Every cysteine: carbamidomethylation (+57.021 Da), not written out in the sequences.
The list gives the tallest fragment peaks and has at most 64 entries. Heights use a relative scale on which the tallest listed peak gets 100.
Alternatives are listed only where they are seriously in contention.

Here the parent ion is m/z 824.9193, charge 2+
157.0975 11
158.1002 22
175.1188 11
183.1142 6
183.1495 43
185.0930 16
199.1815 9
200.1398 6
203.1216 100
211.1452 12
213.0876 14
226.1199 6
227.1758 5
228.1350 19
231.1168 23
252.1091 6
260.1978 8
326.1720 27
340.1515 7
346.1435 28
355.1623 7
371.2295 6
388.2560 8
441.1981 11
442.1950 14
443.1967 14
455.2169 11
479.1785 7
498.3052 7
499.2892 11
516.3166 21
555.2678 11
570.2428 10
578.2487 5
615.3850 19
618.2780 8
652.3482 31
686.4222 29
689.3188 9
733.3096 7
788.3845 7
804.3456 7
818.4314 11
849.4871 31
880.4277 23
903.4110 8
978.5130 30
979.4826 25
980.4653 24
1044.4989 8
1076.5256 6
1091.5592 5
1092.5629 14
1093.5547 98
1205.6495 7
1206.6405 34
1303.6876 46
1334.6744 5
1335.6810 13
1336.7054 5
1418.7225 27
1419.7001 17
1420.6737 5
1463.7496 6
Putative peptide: MVDPIDEYAVQQLK
Reliability: 99%
Could also be: none found
PTMs: none; Formula: C73H117N17O24S; Monoisotopic mass: 1647.8178 Da; Precursor error: +3.8 ppm; Share of listed intensity explained: 67%; Bonds covered: 10 of 13; Specificity: one end was not made by the enzyme; Stretches of unproven order: M1-V2, D6-E7, L13-K14
Explained peaks:
157.0975 11 unassigned
158.1002 22 unassigned
175.1188 11 unassigned
183.1142 6 unassigned
183.1495 43 PI-CO internal
185.0930 16 DP-CO internal
199.1815 9 unassigned
200.1398 6 VQ-CO internal
203.1216 100 a2
211.1452 12 PI internal
213.0876 14 DP internal
226.1199 6 unassigned
227.1758 5 unassigned
228.1350 19 VQ internal
231.1168 23 b2
252.1091 6 unassigned
260.1978 8 y2
326.1720 27 DPI internal
340.1515 7 unassigned
346.1435 28 b3
355.1623 7 unassigned
371.2295 6 y3-NH3
388.2560 8 y3
441.1981 11 DPID internal
442.1950 14 unassigned
443.1967 14 b4
455.2169 11 PIDE internal
479.1785 7 DEYA internal
498.3052 7 y4-H2O
499.2892 11 y4-NH3
516.3166 21 y4
555.2678 11 unassigned
570.2428 10 unassigned
578.2487 5 unassigned
615.3850 19 y5
618.2780 8 PIDEY internal
652.3482 31 y11++
686.4222 29 y6
689.3188 9 PIDEYA internal
733.3096 7 unassigned
788.3845 7 unassigned
804.3456 7 unassigned
818.4314 11 unassigned
849.4871 31 y7
880.4277 23 unassigned
903.4110 8 unassigned
978.5130 30 unassigned
979.4826 25 unassigned
980.4653 24 unassigned
1044.4989 8 unassigned
1076.5256 6 y9-NH3
1091.5592 5 unassigned
1092.5629 14 unassigned
1093.5547 98 y9
1205.6495 7 unassigned
1206.6405 34 y10
1303.6876 46 y11
1334.6744 5 unassigned
1335.6810 13 unassigned
1336.7054 5 unassigned
1418.7225 27 y12
1419.7001 17 unassigned
1420.6737 5 unassigned
1463.7496 6 unassigned

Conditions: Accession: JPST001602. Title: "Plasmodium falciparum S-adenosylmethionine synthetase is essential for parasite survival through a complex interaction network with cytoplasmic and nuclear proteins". The sample: organism: Plasmodium falciparum; strain: NF54; extract: streptavidin pull-down of biotinylated proteins; method: nanoLC-MS/MS Orbitrap Exploris 480 DDA positive mode. Protease for the digest: trypsin. Fragmentation mode: HCD.